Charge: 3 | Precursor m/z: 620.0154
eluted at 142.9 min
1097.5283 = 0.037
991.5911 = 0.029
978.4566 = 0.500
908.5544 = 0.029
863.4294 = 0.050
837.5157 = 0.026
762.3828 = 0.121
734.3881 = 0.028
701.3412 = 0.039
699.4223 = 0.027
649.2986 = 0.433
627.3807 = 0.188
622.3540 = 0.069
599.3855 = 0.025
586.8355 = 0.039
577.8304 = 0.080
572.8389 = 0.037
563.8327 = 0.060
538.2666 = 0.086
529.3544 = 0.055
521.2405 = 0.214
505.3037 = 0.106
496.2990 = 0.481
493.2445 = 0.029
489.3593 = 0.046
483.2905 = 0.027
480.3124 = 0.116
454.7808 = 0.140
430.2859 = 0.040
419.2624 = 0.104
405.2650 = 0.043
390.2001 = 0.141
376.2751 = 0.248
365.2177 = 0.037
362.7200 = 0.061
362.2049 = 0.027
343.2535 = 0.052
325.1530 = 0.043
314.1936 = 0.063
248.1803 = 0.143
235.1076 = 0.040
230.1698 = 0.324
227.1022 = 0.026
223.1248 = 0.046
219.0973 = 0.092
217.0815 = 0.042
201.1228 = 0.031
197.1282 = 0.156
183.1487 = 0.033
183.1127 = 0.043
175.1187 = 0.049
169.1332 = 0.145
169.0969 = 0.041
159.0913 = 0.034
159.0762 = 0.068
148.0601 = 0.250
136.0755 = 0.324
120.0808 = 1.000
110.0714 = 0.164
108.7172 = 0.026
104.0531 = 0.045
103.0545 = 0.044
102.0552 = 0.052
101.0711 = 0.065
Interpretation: [+229.1629]-IHFPLATYAPVISAE (prob. 99%)
Mods: a TMT 6/10/11-plex tag on the N-terminus
Formula: C86[13C]4H137N18[15N]O23
Observed mass: 1857.024 Da
Fragment matches: [(102.06, "immonium E"), (110.07, "immonium H"), (120.08, "immonium F"), (136.08, "immonium Y"), (148.06, "y1"), (159.08, "SA internal"), (169.10, "AP internal"), (169.13, "PV-CO internal"), (183.11, "IS-H2O internal"), (197.13, "PV internal"), (201.12, "IS internal"), (219.10, "y2"), (230.17, "intact tag"), (235.11, "YA internal"), (314.19, "b3++"), (343.25, "b1"), (362.72, "b4++"), (419.26, "b5++"), (454.78, "b6++"), (480.31, "b2"), (496.30, "b7-H2O++"), (505.30, "b7++"), (577.83, "b8-H2O++"), (586.84, "b8++"), (599.39, "a3"), (622.35, "b9++"), (627.38, "b3"), (837.52, "b5"), (908.55, "b6"), (991.59, "b7-H2O")]

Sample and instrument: In terms of species, the sample is from Mus musculus. Sample conditions: material: primary lung fibroblasts; tmt channels: control, hypoosmotic, hyperosmotic, low temperature, high temperature (duplicates) mixed in one run. The digestion used trypsin. Mass spectrometer: Q Exactive. Fragmentation method: HCD.